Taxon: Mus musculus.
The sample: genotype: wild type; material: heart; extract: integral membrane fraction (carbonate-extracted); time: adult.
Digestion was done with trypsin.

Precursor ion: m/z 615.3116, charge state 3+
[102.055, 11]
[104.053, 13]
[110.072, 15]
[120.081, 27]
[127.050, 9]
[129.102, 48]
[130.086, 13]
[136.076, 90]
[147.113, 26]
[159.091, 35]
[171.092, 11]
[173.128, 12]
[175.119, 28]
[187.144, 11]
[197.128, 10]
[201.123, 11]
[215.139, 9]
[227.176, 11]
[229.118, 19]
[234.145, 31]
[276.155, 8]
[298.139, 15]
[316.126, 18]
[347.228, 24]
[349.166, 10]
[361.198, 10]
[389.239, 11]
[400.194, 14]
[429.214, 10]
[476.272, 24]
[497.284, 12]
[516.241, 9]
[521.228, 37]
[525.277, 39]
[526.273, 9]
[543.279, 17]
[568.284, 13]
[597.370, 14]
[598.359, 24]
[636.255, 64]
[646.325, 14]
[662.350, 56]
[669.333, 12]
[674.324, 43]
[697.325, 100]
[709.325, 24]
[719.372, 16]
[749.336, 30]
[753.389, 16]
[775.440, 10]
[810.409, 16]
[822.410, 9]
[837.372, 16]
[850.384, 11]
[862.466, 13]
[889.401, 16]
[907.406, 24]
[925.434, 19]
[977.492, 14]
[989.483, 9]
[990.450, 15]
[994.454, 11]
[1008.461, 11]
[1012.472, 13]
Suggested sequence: GDARPAEID(cam)SLWEISK
Posterior probability: 45%
Other possibilities: GDARPAEIDSLWE(cam)ISK 5%; something else 50%
Neutral mass: 1842.913 Da
Explained peaks, taking the likeliest candidate:
y1 147.113
y2 234.145
y3 347.228
y4 476.272
y5 662.350
y6 775.440
y7 862.466
b4 400.194
b6 568.284
b7 697.325
b7(2+) 349.166
b8 810.409
y1-18 129.102
y1-17 130.086
a7 669.333
internal-PAE 298.139
internal-LWE 429.214
immonium E 102.055
immonium W 159.091